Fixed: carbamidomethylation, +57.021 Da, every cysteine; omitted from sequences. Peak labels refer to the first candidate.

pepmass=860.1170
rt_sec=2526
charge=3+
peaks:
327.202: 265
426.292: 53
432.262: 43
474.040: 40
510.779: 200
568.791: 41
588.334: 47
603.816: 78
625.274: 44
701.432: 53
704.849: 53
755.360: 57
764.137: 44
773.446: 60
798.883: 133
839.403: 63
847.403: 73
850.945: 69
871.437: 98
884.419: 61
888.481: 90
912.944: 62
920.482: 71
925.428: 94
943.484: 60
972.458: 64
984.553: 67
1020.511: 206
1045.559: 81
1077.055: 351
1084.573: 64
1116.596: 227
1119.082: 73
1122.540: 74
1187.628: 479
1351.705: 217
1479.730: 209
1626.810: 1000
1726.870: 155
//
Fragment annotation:
432.262 y3
773.446 y6
888.481 y7
1116.596 y9
1187.628 y10
1479.730 y12
1626.810 y13
1020.511 y17++
1077.055 y18++
327.202 b3
871.437 y7-NH3
Top hit: VINVLEGQVFEYAEVDEIVEKR
Reliability: 0.90
Mods: none
Formula: C116H184N28O38
Calculated mass: 2577.3326 Da
Mass error: -1.3 ppm
Explained intensity: 58%
Cleavages seen: 10 of 21
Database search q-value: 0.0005
Neutral mass: 2577.329 Da

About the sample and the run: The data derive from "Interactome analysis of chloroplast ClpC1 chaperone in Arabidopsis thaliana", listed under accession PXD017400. The sample derives from Arabidopsis thaliana. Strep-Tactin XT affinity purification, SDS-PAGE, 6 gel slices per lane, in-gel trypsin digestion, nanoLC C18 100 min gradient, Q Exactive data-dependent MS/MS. Conditions of this sample: material: rosette leaf, StrepTactin affinity eluate. Peptides were generated by digestion with trypsin. Which instrument? Q Exactive.